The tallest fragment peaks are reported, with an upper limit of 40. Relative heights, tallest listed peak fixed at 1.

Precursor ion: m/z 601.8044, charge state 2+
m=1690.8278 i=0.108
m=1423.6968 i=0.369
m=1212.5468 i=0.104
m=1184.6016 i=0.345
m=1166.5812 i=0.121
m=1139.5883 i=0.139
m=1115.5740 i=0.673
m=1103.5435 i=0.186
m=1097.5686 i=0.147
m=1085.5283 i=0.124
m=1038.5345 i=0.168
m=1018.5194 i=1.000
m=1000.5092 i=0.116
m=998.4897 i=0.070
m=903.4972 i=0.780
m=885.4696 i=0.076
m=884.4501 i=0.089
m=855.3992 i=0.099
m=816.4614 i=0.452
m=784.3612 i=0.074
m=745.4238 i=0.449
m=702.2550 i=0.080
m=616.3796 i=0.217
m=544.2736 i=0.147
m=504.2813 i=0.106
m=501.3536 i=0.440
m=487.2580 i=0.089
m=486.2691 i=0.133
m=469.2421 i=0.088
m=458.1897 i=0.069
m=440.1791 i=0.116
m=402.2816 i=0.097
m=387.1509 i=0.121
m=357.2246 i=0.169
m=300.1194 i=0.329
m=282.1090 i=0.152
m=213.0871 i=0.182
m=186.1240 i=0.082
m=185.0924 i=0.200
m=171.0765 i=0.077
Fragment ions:
mz,ion
185.0924,b2
213.0871,internal PD
282.1090,b3-H2O
300.1194,b3
387.1509,b4
402.2816,y3
440.1791,b5-H2O
458.1897,b5
501.3536,y4
616.3796,y5
702.2550,b7
745.4238,y6
816.4614,y7
903.4972,y8
1000.5092,y9-H2O
1018.5194,y9
1085.5283,b10
1097.5686,y10-H2O
1115.5740,y10
Top hit: SPDSAEDVRKV
P(correct): 0.99
Other candidates: -
Calculated mass: 1201.5939 Da
Precursor mass error: +0.3 ppm
Cleavages seen: 9 of 10
Species: Homo sapiens

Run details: The material is from Homo sapiens. The sample: material: tooth enamel (archaeological remains). The peptides went into the measurement without being digested by a protease. The peptides were measured on Q Exactive.